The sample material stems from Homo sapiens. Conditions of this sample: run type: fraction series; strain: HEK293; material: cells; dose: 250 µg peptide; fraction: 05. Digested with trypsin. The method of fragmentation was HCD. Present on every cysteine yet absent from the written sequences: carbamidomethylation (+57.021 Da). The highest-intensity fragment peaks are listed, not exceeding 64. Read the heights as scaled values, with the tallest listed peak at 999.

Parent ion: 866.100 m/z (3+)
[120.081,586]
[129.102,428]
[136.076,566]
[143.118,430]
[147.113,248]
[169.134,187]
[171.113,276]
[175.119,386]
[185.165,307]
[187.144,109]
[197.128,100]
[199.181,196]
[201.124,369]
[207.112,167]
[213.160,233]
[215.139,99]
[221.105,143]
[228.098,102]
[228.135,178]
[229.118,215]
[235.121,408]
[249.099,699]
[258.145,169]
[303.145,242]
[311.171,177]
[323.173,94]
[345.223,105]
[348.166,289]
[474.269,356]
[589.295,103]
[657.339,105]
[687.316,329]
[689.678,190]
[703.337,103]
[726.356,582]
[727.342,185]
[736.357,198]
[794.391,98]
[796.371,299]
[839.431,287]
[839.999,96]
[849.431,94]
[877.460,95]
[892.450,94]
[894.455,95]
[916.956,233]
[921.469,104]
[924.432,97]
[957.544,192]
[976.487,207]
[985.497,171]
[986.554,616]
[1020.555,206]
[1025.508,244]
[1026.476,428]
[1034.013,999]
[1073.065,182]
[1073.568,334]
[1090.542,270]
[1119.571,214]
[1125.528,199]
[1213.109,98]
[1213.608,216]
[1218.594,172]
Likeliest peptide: AVSTGLPHMIQELQNHIHDEGLR via the M+1 peak - highly likely
Mods: none; Share of listed intensity explained: 34%; Bond coverage: 15 of 22; Protein match: Cullin-2 (CUL2, Q13617); Measured neutral mass: 2595.278 Da (M+1 peak)
Peak labels: 143.12 (a(2)); 171.11 (b(2)); 175.12 (y(1)); 258.15 (b(3)); 345.22 (y(3)); 474.27 (y(4)); 589.30 (y(5)); 657.34 (y(11)-H2O++); 726.36 (y(6)); 839.43 (y(7)); 894.46 (b(9)); 916.96 (y(15)++); 976.49 (y(8)); 985.50 (y(16)++); 1025.51 (y(17)-NH3++); 1034.01 (y(17)++); 1090.54 (y(9)); 1213.11 (y(21)++); 1213.61 (y(21)++ 13C); 1218.59 (y(10))